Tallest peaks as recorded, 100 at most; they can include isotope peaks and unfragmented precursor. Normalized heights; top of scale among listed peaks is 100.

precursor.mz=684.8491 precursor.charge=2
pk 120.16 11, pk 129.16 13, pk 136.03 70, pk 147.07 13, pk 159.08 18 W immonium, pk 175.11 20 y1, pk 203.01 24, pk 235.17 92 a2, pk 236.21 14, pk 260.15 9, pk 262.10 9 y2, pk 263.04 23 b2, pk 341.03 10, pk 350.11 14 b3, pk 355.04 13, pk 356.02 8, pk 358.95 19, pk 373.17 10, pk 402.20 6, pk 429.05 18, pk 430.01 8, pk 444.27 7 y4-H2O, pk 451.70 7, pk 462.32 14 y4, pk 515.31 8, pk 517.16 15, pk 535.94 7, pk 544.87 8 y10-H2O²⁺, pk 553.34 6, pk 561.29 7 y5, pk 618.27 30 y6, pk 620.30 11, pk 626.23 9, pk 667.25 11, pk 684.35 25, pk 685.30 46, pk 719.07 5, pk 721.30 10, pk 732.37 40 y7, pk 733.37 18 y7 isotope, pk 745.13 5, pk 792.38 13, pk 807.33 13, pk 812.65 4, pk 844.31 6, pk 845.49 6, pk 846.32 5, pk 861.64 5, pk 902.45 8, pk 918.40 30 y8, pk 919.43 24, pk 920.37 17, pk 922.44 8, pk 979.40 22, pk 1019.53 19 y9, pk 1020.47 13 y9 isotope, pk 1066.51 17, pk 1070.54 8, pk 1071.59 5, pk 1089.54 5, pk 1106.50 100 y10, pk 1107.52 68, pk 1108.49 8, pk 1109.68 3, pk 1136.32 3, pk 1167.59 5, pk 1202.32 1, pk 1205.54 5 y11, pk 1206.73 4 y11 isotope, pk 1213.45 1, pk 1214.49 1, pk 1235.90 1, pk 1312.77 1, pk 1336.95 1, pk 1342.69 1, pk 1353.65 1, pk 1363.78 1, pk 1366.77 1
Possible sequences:
#1 YVSTWNGVSISR - 0.99
Modifications: none
Chemical formula: C61H93N17O19
Monoisotopic mass: 1367.6834 Da
Bond coverage: 10 of 11
Protein's organism: Xenopus laevis
Neutral mass: 1367.684 Da
Order not fixed by the main ion series: S9-I10

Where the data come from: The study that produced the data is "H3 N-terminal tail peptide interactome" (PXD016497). Species sampled: Xenopus laevis. Recorded for this sample: material: egg extract; extract: biotinylated H3.3 N-terminal tail peptide pull-down, streptavidin beads. The enzyme used for digestion was trypsin. The instrument in this experiment was Orbitrap Fusion; ions were fragmented by HCD. Fragment masses are of low resolution, good to about 0.5 m/z.